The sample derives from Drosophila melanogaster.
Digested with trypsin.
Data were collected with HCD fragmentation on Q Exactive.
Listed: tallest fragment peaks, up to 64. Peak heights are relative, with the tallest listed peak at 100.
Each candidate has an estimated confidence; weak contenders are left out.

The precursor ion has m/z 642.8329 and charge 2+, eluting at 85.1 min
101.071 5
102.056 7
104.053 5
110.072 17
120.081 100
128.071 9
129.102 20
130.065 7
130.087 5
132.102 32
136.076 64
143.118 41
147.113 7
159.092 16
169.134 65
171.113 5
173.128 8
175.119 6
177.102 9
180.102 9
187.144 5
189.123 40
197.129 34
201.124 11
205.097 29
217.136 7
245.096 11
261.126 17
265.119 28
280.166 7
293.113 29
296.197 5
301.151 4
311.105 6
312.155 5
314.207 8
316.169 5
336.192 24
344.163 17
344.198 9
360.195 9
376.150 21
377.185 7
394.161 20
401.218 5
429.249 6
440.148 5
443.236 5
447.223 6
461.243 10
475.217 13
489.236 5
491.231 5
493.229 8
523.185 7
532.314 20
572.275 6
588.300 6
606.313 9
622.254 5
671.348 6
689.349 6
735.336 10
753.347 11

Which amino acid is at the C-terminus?
Leucine or isoleucine (L/I).

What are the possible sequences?
YETVIM[Oxidation]PVFGI
Confidence: 99%
Alternatives: n/a

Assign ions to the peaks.
132.10 y1, 189.12 y2, 336.19 y3, 532.31 y5, 293.11 b2, 394.16 b3, 493.23 b4, 606.31 b5, 753.35 b6, 171.11 y2-H2O, 376.15 b3-H2O, 475.22 b4-H2O, 588.30 b5-H2O, 689.35 b6-CH4SO, 735.34 b6-H2O, 265.12 a2, 169.13 internal PV-CO, 173.13 internal TV-CO, 177.10 internal FG-CO, 197.13 internal PV, 201.12 internal TV, 205.10 internal FG, 245.10 internal M[Oxidation]P, 261.13 internal IM[Oxidation], 296.20 internal TVI-H2O, 314.21 internal TVI, 344.16 internal M[Oxidation]PV, 344.20 internal PVF, 360.20 internal VIM[Oxidation], 401.22 internal PVFG, 461.24 internal TVIM[Oxidation], 491.23 internal M[Oxidation]PVF, 102.06 imm(E), 104.05 imm(M), 120.08 imm(F), 136.08 imm(Y)